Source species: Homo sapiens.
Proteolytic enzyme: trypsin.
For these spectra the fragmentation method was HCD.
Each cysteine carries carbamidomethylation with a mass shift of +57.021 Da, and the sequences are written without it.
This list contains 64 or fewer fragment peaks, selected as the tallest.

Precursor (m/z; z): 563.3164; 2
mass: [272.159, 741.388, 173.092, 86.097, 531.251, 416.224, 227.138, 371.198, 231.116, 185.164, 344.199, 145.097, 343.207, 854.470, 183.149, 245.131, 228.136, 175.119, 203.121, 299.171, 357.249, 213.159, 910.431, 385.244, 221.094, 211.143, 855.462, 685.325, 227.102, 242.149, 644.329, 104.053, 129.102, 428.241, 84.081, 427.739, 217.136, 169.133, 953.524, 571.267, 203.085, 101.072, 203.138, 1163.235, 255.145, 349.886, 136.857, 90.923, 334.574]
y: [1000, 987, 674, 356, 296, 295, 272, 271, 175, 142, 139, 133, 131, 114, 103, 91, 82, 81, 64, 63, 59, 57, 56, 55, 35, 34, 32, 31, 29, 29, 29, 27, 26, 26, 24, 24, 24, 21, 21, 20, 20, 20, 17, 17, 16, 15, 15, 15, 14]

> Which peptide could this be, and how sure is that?
1. TAVIPIN[Deamidated]GSPR (confidence 99%)

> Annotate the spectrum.
Imm-L/I 86.10, a2 145.10, b2 173.09, y1 175.12, internal-IP-28 183.15, internal-VI-28 185.16, internal-IP 211.14, internal-VI 213.16, y2-17 255.15, b3 272.16, a4 357.25, y7^2 371.20, b4 385.24, y4 416.22, y8^2 427.74, y8^2 isotope 428.24, y5 531.25, y6 644.33, y7 741.39

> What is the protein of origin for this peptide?
Retinoblastoma-associated protein (RB1, P06400), residues 241 to 251.

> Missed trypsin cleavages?
None were missed.

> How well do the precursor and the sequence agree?
From the calculated m/z, 563.3168, an error of -0.6 ppm follows.